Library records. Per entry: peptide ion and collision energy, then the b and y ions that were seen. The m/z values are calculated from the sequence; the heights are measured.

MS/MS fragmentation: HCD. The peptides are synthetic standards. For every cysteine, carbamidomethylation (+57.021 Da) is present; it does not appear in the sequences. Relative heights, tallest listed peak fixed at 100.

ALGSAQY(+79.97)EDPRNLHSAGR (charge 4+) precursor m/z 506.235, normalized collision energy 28
504.278 / 100 y9 2+
336.521 / 25 y9 3+
747.828 / 13 y12 2+
565.253 / 11 y14 3+
185.128 / 9 b2
613.271 / 9 y16 3+
748.332 / 8 b13 2+
390.210 / 7 y4
811.857 / 5 y13 2+
541.574 / 4 y13 3+
626.313 / 4 y11 2+
847.376 / 4 y14 2+
594.264 / 3 y15 3+
242.150 / 2 b3
303.178 / 2 y3
527.268 / 2 y5
561.792 / 2 y10 2+
264.138 / 1 y5 2+
1015.377 / 1 b9

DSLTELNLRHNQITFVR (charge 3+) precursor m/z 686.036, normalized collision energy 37
870.979 / 100 y14 2+
755.934 / 58 y12 2+
820.455 / 56 y13 2+
699.392 / 35 y11 2+
175.119 / 33 y1
203.066 / 24 b2
927.521 / 17 y15 2+
522.303 / 15 y4
642.370 / 13 y10 2+
1014.548 / 12 y8
877.489 / 10 y7
585.828 / 9 y9 2+
635.388 / 9 y5
763.446 / 8 y6
417.198 / 6 b4
316.150 / 5 b3
507.778 / 5 y8 2+
274.187 / 4 y2
421.256 / 4 y3
711.360 / 2 b12 2+
971.037 / 1 y16 2+

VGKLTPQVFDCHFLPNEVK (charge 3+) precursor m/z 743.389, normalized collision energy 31
865.422 / 100 y14 2+
586.320 / 92 y5
398.276 / 50 b4
915.946 / 42 y15 2+
246.181 / 37 y2
499.324 / 35 b5
147.113 / 28 y1
285.192 / 27 b3
699.404 / 27 y6
846.472 / 25 y7
572.284 / 17 y9 2+
983.531 / 15 y8
1143.562 / 13 y9
1405.657 / 13 y11
972.488 / 12 y16 2+
1258.589 / 11 y10
991.993 / 10 b17 2+
492.269 / 9 y8 2+
703.332 / 9 y11 2+
752.866 / 9 y12 2+
821.924 / 9 b14 2+
724.435 / 8 b7
489.267 / 7 y4
765.382 / 7 b13 2+
375.224 / 6 y3
927.472 / 6 b16 2+
543.303 / 5 b10 2+
691.848 / 5 b12 2+
1085.599 / 5 b10
157.097 / 3 b2
629.798 / 3 y10 2+
816.896 / 3 y13 2+
1504.725 / 3 y12
362.721 / 2 b7 2+
823.504 / 2 b8

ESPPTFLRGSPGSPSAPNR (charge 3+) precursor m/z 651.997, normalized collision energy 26
820.929 / 100 y16 2+
869.455 / 50 y17 2+
641.337 / 39 y6
321.172 / 33 y6 2+
648.344 / 22 y13 2+
441.725 / 17 y9 2+
721.879 / 17 y14 2+
772.402 / 17 y15 2+
882.443 / 11 y9
217.082 / 6 b2
544.284 / 6 y5
591.802 / 6 y12 2+
785.390 / 6 y8

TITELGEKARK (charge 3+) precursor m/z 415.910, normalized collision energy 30
516.296 / 100 y9 2+
688.410 / 55 y6
801.494 / 48 y7
401.251 / 37 y7 2+
215.139 / 26 b2
147.113 / 17 y1
465.772 / 14 y8 2+
502.346 / 12 y4
572.838 / 9 y10 2+
344.709 / 8 y6 2+
631.389 / 8 y5
550.309 / 5 b10 2+
930.537 / 5 y8

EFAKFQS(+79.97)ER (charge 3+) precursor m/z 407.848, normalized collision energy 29
304.162 / 100 y2
175.119 / 95 y1
746.287 / 89 y5
473.213 / 69 y7 2+
437.695 / 57 y6 2+
376.192 / 32 b6 2+
471.160 / 32 y3
373.647 / 16 y5 2+